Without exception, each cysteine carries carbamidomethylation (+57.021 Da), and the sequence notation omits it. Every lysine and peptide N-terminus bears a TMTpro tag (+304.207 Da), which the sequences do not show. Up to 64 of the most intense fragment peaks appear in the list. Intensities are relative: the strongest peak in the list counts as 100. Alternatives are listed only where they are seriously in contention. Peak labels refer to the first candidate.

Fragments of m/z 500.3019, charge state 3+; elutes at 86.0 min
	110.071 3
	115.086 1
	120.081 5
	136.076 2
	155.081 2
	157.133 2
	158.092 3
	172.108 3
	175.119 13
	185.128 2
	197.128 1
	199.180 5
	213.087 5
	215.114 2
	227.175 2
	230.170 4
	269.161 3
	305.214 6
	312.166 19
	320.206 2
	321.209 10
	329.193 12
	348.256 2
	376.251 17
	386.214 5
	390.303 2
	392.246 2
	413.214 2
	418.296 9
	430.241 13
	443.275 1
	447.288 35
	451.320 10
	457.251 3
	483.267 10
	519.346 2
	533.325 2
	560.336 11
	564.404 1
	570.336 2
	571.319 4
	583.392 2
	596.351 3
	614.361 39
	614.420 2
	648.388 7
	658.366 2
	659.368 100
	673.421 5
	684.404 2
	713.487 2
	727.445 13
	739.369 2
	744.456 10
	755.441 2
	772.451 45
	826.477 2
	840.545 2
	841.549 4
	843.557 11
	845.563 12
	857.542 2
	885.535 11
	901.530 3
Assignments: b4 = 659.368, b5 = 772.451, y6 = 614.361, b2 = 447.288, y3-NH3 = 312.166, b1 = 376.251, y4 = 430.241, y1 = 175.119, y7 = 727.445, y3 = 329.193, b6 = 885.535, a5 = 744.456, y5-H2O = 483.267, cleaved tag = 305.214, int. IL-CO = 199.180, int. PD = 213.087, y6-H2O = 596.351, y1-NH3 = 158.092, a1 = 348.256, int. PG = 155.081, int. IA = 185.128, int. IL = 227.175, y4-NH3 = 413.214, int. IA-CO = 157.133, y2-NH3 = 215.114, a6 = 857.542
Matches:
#1 AAPDILIATPGR (0.99)
Theoretical neutral mass: 1497.8840 Da; Precursor mass error: -0.1 ppm; Explained intensity: 72%; Bond coverage: 8 of 11; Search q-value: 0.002; Organism: Mus musculus; Order not fixed by the main ion series: P3-D4, I7-A8, P10-G11

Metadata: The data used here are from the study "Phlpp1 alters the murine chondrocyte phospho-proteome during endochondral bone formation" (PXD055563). Sample from Mus musculus. Sample conditions: material: chondrocytes; extract: total protein (unenriched); fraction: 06. Protease for the digest: trypsin. Run on Orbitrap Fusion Lumos.